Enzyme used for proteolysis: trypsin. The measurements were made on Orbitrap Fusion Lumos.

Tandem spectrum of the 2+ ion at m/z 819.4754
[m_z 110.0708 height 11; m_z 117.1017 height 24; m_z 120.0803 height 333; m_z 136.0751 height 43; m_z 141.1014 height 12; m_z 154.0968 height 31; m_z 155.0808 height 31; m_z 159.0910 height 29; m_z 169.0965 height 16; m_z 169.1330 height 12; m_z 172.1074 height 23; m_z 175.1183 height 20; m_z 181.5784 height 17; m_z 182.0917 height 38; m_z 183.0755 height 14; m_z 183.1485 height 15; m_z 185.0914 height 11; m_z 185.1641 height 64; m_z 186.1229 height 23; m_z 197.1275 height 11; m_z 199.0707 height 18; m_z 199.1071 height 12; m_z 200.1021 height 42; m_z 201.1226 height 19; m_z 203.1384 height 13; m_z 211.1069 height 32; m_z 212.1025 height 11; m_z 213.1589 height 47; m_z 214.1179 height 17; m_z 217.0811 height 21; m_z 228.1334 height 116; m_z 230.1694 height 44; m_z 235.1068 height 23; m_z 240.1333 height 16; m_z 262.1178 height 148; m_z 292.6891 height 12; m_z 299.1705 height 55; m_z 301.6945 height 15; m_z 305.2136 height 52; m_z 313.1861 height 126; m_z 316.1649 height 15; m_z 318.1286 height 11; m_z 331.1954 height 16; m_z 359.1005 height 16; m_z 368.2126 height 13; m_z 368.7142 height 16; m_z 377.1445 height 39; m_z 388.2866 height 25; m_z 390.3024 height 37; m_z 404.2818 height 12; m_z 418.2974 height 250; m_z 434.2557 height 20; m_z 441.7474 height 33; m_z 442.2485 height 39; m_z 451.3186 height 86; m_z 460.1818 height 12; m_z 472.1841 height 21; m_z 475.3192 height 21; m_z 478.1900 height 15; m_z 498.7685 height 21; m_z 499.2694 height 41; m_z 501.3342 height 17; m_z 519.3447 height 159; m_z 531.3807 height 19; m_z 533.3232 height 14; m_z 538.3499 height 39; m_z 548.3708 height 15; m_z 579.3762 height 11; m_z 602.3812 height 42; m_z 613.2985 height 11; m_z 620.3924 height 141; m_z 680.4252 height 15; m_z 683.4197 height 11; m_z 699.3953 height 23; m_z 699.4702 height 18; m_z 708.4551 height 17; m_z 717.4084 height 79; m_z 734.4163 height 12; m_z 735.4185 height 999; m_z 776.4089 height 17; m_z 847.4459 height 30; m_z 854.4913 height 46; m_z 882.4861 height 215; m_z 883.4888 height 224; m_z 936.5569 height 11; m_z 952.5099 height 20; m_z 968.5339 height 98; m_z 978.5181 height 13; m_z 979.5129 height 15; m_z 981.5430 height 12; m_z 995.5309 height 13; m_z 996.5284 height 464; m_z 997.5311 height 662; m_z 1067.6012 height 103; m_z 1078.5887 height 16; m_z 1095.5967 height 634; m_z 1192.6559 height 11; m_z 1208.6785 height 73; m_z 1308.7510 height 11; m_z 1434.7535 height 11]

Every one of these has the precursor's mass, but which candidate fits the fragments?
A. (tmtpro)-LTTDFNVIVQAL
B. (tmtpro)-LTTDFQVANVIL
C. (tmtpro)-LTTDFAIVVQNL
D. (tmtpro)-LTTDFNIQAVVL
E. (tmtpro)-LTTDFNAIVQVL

Selected: A, (tmtpro)-LTTDFNVIVQAL.

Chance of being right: 0.99
Labelled peaks: 203.1384 (y2), 331.1954 (y3), 418.2974 (b1), 519.3447 (b2), 620.3924 (b3), 735.4185 (b4), 882.4861 (b5), 996.5284 (b6), 1095.5967 (b7), 1208.6785 (b8), 313.1861 (y3-H2O), 501.3342 (b2-H2O), 602.3812 (b3-H2O), 717.4084 (b4-H2O), 978.5181 (b6-H2O), 390.3024 (a1), 854.4913 (a5), 968.5339 (a6), 1067.6012 (a7), 172.1074 (QA-CO internal), 185.1641 (VI-CO internal), 186.1229 (NV-CO internal), 199.0707 (TD-H2O internal), 200.1021 (QA internal), 213.1589 (VI internal), 214.1179 (NV internal), 217.0811 (TD internal), 228.1334 (VQ internal), 262.1178 (FN internal), 299.1705 (VQA internal), 318.1286 (TTD internal), 377.1445 (DFN internal), 478.1900 (TDFN internal), 120.0803 (imm. F), 305.2136 (intact tag), 883.4888 (b5 iso1), 979.5129 (b6-H2O iso1)